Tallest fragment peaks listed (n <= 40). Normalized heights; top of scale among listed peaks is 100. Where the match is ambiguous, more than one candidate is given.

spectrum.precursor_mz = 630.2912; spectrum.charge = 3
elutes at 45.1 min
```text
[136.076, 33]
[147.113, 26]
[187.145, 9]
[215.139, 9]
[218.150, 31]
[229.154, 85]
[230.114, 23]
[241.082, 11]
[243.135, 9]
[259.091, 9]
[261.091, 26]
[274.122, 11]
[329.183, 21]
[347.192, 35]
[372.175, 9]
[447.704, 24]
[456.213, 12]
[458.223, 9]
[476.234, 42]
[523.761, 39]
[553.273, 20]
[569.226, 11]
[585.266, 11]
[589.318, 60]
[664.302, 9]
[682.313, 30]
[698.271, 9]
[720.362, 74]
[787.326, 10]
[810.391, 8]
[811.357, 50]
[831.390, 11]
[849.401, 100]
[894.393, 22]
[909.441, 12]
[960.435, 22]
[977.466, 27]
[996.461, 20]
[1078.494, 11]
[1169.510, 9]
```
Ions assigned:
ion	m/z
y1	147.113
internal LE-CO	215.139
y2	218.150
internal TQ	230.114
internal EE-H2O	241.082
internal LE	243.135
internal EE	259.091
internal EM	261.091
y3-H2O	329.183
y3	347.192
internal LEE	372.175
b8-H2O²⁺	447.704
y4-H2O	458.223
y4	476.234
b5	553.273
b10²⁺	585.266
y5	589.318
b6-H2O	664.302
b6	682.313
y6	720.362
b7	811.357
y7-H2O	831.390
y7	849.401
b8-H2O	894.393
y8-NH3	960.435
y8	977.466
y9	1078.494
b10	1169.510
Top candidate: ISHSQEETQEMLEEAK 0.99
Calculated mass: 1887.8520 Da
Precursor error: -0.1 ppm
Intensity explained: 74%
Cleavages seen: 11 of 15
Protein's organism: Homo sapiens
Observed mass: 1887.852 Da
Order not fixed by the main ion series: I1-Q5

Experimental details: Source organism: Homo sapiens. Recorded for this sample: material: peripheral blood mononuclear cell nuclear extract; treatment: none (nuclear proteome); extract: nuclear extract, FASP digest; method: label-free, SAX fractionation; fraction: SAX pH 4. Fragmented by HCD.